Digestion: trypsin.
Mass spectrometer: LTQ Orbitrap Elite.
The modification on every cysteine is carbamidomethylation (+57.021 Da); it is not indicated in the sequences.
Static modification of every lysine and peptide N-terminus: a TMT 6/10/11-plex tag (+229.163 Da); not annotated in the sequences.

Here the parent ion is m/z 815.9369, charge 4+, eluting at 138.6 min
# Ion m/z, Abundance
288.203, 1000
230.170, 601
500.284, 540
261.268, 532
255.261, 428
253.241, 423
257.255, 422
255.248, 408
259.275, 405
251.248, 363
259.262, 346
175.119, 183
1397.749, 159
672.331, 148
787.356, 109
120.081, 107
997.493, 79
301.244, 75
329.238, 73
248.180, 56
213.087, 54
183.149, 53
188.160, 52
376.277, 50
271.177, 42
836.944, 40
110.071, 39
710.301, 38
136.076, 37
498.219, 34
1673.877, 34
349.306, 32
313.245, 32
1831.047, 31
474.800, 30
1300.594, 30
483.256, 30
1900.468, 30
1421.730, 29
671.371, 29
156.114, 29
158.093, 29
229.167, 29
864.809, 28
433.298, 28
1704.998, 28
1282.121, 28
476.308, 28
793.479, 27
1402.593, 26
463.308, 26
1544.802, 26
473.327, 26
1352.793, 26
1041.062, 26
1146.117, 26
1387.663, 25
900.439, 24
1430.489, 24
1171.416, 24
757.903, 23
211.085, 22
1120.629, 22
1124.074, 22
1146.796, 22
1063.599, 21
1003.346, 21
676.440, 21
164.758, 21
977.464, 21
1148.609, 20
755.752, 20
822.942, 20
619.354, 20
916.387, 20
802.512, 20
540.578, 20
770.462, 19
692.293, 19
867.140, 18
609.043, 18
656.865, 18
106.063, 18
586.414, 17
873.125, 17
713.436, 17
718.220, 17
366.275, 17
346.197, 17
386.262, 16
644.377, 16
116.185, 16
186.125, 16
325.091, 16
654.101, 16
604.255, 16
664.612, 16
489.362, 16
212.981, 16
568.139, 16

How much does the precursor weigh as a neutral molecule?
Multiplying (m/z − 1.00728) by 4 gives a neutral mass of 3259.718 Da.

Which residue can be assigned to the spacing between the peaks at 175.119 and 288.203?
Measured gap 113.084 versus residue mass 113.084: a match to leucine or isoleucine (L/I).

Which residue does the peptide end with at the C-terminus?
R = arginine.

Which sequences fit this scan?
VFKDDGGYGFQFSKPIN(deam)GDPDIR
ID confidence: 0.99

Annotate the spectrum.
  175.119 y1 +R
  288.203 y2 +I
  500.284 y4 +PD
  672.331 y6 +GD
  787.356 y7 +N(deam)
  900.439 y8 +I
  997.493 y9 +P
  329.238 b1 +V
  476.308 b2 +F
  474.800 b4^2+ +KD
  1120.629 b6 +DG
  1397.749 b9 +GYG
  1544.802 b10 +F
  836.944 b11^2+ +Q
  158.093 y1-17
  271.177 y2-17
  483.256 y4-17
  301.244 a1
  498.219 PIN(deam)GD internal
  120.081 F immonium
  136.076 Y immonium
  230.170 tag ion